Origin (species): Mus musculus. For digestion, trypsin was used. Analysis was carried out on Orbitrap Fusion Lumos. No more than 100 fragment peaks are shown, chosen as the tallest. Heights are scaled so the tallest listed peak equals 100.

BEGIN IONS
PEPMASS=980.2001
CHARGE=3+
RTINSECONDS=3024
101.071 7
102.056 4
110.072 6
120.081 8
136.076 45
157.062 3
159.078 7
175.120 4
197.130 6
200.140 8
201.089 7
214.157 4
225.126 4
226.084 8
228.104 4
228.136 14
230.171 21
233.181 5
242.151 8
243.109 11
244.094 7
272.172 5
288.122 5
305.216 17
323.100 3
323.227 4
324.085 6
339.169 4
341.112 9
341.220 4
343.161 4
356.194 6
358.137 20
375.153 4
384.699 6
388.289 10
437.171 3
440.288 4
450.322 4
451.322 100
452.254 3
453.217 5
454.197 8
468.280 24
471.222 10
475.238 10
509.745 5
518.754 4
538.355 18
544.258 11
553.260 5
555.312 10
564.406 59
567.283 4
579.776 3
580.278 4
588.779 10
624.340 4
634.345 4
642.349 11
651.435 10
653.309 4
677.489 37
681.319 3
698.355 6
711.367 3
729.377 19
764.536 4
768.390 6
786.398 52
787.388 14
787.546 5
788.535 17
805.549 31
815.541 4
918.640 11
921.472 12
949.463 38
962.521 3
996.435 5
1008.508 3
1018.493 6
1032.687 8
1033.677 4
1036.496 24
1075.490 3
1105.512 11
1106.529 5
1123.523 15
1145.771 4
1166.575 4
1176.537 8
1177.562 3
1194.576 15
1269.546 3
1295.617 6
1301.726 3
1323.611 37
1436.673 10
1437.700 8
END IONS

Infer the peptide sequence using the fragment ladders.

From precursor m/z 980.2001 and charge 3+, the neutral mass comes to 2937.578 Da.

y series (read from the C-terminus; start 19.018, water plus a proton):
y1 451.322: +432.304 = K(+304.21)
y2 564.406: +113.084 = L/I
y3 677.489: +113.083 = L/I
y4 805.549: +128.060 = Q
y5 918.640: +113.091 = L/I
y6 1032.687: +114.047 = N
y7 1145.771: +113.084 = L/I
From the final y ion to the whole peptide (MH+): 1792.81 = an unassigned stretch

b-ion series, N-terminus onward, starting at 1.007 (a proton):
b1 468.280: +467.273 = Y with the terminal +304.21
b2 555.312: +87.032 = S
b3 642.349: +87.037 = S
b4 729.377: +87.028 = S
b5 786.398: +57.021 = G
b6 949.463: +163.065 = Y
b7 1036.496: +87.033 = S
b8 1123.523: +87.027 = S
b9 1194.576: +71.053 = A
b10 1323.611: +129.035 = E

The complement of y 1145.771 lies 470.21 from b 1323.611: an unassigned stretch

So far the sequence reads [TMTpro]-YSSSGYSSAE{470.21}LNLQLLK[TMTpro], with masses in place of the unread parts. Any L could be I.

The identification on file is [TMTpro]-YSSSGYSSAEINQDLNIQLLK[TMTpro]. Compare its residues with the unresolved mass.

- INQD: calculated 470.213, observed 470.21
The whole peptide comes to 2937.558 Da, against 2937.578 measured.

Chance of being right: 0.99
Peak annotations:
y1 451.322
y2 564.406
y3 677.489
y4 805.549
y5 918.640
y6 1032.687
y7 1145.771
b1 468.280
b2 555.312
b3 642.349
b4 729.377
b5 786.398
b6 949.463
b7 1036.496
b8 1123.523
b9 1194.576
b10 1323.611
b3-18 624.340
b4-18 711.367
b5-18 768.390
b7-18 1018.493
b8-18 1105.512
a1 440.288
a6 921.472
a9 1166.575
a10 1295.617
internal-SA 159.078
internal-IN-28 200.140
internal-AE 201.089
internal-IQ-28 214.157
internal-IN 228.136
internal-IQ 242.151
internal-NQ 243.109
internal-QD 244.094
internal-SAE 288.122
internal-LNI 341.220
internal-DLN 343.161
internal-INQ 356.194
internal-NQD 358.137
internal-SSAE 375.153
internal-INQD 471.222
Q immonium 101.071
E immonium 102.056
Y immonium 136.076
whole tag 305.216